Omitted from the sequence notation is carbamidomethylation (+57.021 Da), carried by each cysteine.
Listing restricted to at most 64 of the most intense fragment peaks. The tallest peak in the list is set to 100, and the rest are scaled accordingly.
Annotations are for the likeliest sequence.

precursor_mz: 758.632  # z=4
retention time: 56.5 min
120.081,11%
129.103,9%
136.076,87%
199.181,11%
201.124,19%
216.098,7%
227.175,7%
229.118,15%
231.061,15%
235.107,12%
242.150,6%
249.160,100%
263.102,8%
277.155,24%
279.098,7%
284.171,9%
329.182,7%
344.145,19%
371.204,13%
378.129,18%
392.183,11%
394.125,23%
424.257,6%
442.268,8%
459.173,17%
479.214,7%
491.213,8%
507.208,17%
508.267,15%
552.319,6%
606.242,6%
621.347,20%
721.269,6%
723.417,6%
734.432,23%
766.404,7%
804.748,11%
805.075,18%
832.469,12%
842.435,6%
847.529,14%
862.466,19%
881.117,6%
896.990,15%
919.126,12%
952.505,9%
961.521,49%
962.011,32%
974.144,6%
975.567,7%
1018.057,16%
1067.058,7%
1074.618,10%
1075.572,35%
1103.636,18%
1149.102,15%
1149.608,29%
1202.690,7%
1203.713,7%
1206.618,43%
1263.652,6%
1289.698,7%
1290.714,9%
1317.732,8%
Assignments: 284.17 = y2 +HK | 371.20 = y3 +S | 508.27 = y4 +H | 621.35 = y5 +L | 734.43 = y6 +L | 847.53 = y7 +I | 424.26 = y7²⁺ | 975.57 = y8 +Q | 1103.64 = y10 +GA | 552.32 = y10²⁺ | 1202.69 = y11 +V | 1317.73 = y12 +D | 723.42 = y13²⁺ +K | 832.47 = y15²⁺ +FA | 896.99 = y16²⁺ +E | 961.52 = y17²⁺ +E | 1018.06 = y18²⁺ +I | 1075.57 = y19²⁺ +D | 1149.10 = y20²⁺ +F | 766.40 = y20³⁺ | 1206.62 = y21²⁺ +D | 804.75 = y21³⁺ | 842.44 = y22³⁺ +I | 919.13 = y24³⁺ +DD | 277.16 = b2 +LY | 392.18 = b3 +D | 507.21 = b4 +D | 129.10 = y1-H2O | 952.51 = y17-H2O²⁺ | 1067.06 = y19-NH3²⁺ | 249.16 = a2 | 479.21 = a4 | 199.18 = int IL-CO | 201.12 = int DI-CO | 227.18 = int IL | 229.12 = int DI | 231.06 = int DD | 235.11 = int DF-CO | 242.15 = int QI | 263.10 = int DF | 279.10 = int YD | 344.15 = int DDI | 378.13 = int DFD | 394.13 = int YDD | 459.17 = int DDID | 491.21 = int DIDF | 120.08 = imm(F) | 136.08 = imm(Y) | 805.08 = y21³⁺+i | 1149.61 = y20²⁺+i
Assignment: LYDDIDFDIEEFAKDVGAQILLHSHK (prob. 0.99)
Mods: none | Formula: C138H207N33O44 | Intensity explained: 87% | Protein: Cytosolic non-specific dipeptidase (CNDP2, Q96KP4) | Order not shown by the fragments: L1-Y2, F12-A13, G17-A18, H25-K26

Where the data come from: Sample source (organism): Homo sapiens. Protease: trypsin. Fragmentation was done with HCD.